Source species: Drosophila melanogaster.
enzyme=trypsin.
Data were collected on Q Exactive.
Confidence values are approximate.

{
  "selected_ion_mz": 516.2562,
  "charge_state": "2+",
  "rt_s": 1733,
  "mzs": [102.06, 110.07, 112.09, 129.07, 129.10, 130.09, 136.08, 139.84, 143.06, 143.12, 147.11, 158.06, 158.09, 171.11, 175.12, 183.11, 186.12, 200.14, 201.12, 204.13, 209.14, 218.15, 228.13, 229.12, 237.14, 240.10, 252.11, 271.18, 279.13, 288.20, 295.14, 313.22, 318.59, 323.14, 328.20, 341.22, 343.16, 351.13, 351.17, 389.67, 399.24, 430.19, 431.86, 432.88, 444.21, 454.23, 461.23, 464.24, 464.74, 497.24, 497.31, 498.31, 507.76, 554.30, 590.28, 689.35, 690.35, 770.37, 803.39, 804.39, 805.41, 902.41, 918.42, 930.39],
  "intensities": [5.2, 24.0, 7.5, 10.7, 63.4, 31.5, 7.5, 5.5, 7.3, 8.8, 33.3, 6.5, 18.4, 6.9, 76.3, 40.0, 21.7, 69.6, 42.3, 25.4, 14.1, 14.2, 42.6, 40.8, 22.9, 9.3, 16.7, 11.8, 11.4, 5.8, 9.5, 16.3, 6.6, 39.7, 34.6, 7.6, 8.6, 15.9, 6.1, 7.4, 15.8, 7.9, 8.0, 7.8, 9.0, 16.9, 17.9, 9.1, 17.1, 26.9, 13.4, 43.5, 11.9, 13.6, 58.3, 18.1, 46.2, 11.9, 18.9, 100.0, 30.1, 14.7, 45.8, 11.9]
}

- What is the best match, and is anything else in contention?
  - LDNVENEAK | 99%

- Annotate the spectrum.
  imm. E (102.06) | y1-H2O (129.10) | y1-NH3 (130.09) | y1 (147.11) | y2-H2O (200.14) | a2 (201.12) | y2 (218.15) | b2 (229.12) | b3 (343.16) | y4-NH3 (444.21) | y4 (461.23) | y5 (590.28) | y6 (689.35) | y7 (803.39) | y8 (918.42)

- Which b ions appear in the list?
  b2 and b3.

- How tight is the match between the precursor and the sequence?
  Taking 516.2538 as the calculated m/z, the error equals +4.6 ppm.